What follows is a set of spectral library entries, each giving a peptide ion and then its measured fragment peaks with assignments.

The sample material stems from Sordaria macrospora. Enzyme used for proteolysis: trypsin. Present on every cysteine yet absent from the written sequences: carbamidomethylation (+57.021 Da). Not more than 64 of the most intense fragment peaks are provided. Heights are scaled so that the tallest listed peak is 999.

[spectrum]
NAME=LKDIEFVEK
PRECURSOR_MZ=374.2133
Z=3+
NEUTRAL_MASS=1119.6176
peak_mz	RelativeIntensity	label
879.4366	30	y7
861.4330	33	y7-H2O
764.4105	34	y6
751.4903	26
728.3992	25	b6-H2O
633.3273	151	y5-H2O
599.3319	44	b5
575.0041	136
573.0070	100
545.2848	36
522.2906	541	y4
514.2476	66
486.2599	123
485.2684	63
470.3000	85	b4
468.2473	180
459.2596	29
451.2318	46
442.3036	68	a4
441.2335	44
385.2061	153
358.1637	71
358.0681	361
357.2134	234	b3
356.0700	57
339.2028	74	b3-H2O
329.2195	122	a3
293.2205	32
286.0095	36
276.1551	420	y2
272.1252	65
263.6642	107
261.6505	36	y4++
258.1449	569	y2-H2O
254.1126	26
247.1446	141	int FV
244.1283	41	int KD
242.1861	120	b2
240.1336	141
231.1130	45
229.1172	114	int DI
221.6553	103
219.1492	203	int FV-CO
201.1230	189	int DI-CO
195.1131	24
175.1189	78
157.0975	29
147.1128	401	y1
136.0759	61
130.0865	213	y1-NH3
130.0502	76
129.1022	683	y1-H2O
126.4774	28
126.4576	35
120.0809	819	imm. F
112.1125	67
110.0717	79
102.0552	358	imm. E
101.1077	33	imm. K
91.0576	140
88.0400	26	imm. D
86.0970	999	imm. L/I
84.0815	520	imm. K-NH3
84.0450	244	imm. E-H2O
Estimated confidence: 99%

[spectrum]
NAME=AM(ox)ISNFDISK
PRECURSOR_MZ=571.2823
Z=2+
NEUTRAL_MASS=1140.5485
peak_mz	RelativeIntensity	label
923.4827	660	y8
905.4756	30	y8-H2O
900.4224	34
810.3995	654	y7
792.3901	37	y7-H2O
744.3642	26
731.3282	41
723.3661	145	y6
719.3198	58
718.3262	36
690.3423	23
683.9918	27
639.3469	20
609.3230	83	y5
577.2589	167
549.2690	60
539.2804	133	prec-CH4SO++
532.2509	20
511.2686	24
505.7483	25
503.7629	36
467.2353	22
464.1772	189	int SNFD
462.2571	117	y4
377.1451	54	int NFD
347.2277	167	y3
332.1613	54	b3
292.1280	15
268.1635	16	b3-CH4SO
262.1165	34	int NF
261.1254	23	int M(ox)I
242.1489	17
240.1697	19
234.1450	192	y2
233.1320	107	int M(ox)I-CO
219.0794	738	b2
216.1346	56	y2-H2O
202.0823	46	int SN
202.0530	408
201.1231	57	int IS
197.1441	24
191.0852	14	a2
186.1241	17
176.0385	20
175.1196	22
174.4659	14
155.0816	191	b2-CH4SO
147.1126	113	y1
138.0549	999
136.0758	84
130.0863	68	y1-NH3
129.1023	187	y1-H2O
127.0864	117
126.4693	20
126.4510	25
126.4278	14
120.0808	97	imm. F
110.0715	72
100.5962	15
86.0967	348	imm. L/I
84.0812	107	imm. K-NH3
84.0446	15
82.7898	20
79.0159	14
Estimated confidence: 99%

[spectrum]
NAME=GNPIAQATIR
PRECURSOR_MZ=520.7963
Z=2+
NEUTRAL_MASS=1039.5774
peak_mz	RelativeIntensity	label
869.5177	194	y8
772.4659	183	y7
659.3848	999	y6
642.3502	25	y6-NH3
588.3459	227	y5
460.2869	118	y4
436.2166	33	b5-NH3
435.2632	177	y8++
410.2377	23	int PIAQ
389.2523	46	y3
365.1803	37	b4-NH3
354.2126	21
337.1852	53
301.7849	15
288.2018	22	y2
282.1808	64	int PIA
269.1241	93	b3
252.0976	62	b3-NH3
241.1286	37	a3
224.1035	19
211.1440	164	int PI
183.1491	506	int PI-CO
175.1190	47	y1
172.0716	131	b2
155.0450	56	b2-NH3
127.0504	62
126.4702	10
86.0969	26	imm. L/I
Estimated confidence: 99%